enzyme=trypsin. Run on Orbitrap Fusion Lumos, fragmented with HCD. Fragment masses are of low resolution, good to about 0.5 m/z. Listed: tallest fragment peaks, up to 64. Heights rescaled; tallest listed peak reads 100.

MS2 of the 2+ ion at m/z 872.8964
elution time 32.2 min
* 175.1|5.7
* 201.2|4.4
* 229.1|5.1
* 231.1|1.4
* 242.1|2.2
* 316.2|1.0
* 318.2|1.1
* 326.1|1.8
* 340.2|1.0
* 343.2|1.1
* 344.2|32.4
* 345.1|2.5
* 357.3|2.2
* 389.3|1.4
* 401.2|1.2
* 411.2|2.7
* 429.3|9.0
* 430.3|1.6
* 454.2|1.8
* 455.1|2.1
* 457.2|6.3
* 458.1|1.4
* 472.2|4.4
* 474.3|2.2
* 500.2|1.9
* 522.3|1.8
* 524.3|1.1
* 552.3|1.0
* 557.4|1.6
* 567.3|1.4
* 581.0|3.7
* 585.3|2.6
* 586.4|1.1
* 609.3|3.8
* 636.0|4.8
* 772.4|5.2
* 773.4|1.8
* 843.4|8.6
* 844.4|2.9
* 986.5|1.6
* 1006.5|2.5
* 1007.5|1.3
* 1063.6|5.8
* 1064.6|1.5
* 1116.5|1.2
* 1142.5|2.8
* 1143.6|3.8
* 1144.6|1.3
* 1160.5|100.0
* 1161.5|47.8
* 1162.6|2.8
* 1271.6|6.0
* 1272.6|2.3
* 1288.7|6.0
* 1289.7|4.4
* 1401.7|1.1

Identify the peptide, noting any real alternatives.
LDDLQPGYAYSTMDR
Confidence: 99%
Could also be: n/a

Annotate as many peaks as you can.
175.1 is y(1), 201.2 is a(2), 229.1 is b(2), 316.2 is a(3), 326.1 is b(3)-18, 344.2 is b(3), 429.3 is a(4), 457.2 is b(4), 458.1 is b(4) M+1, 522.3 is y(4), 567.3 is b(5)-18, 581.0 is y(10)^2+, 585.3 is b(5), 586.4 is b(5) M+1, 609.3 is y(5), 636.0 is y(11)-18^2+, 772.4 is y(6), 773.4 is y(6) M+1, 843.4 is y(7), 844.4 is y(7) M+1, 1006.5 is y(8), 1007.5 is y(8) M+1, 1063.6 is y(9), 1064.6 is y(9) M+1, 1142.5 is y(10)-18, 1143.6 is y(10)-17, 1144.6 is y(10)-17 M+1, 1160.5 is y(10), 1161.5 is y(10) M+1, 1271.6 is y(11)-17, 1272.6 is y(11)-17 M+1, 1288.7 is y(11), 1289.7 is y(11) M+1

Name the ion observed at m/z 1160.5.
m/z 1160.5 is labelled y(10), which refers to the last 10 residues (PGYAYSTMDR), charge 1+.

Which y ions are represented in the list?
y1, y4, y5, y6, y7, y8, y9, y10 and y11.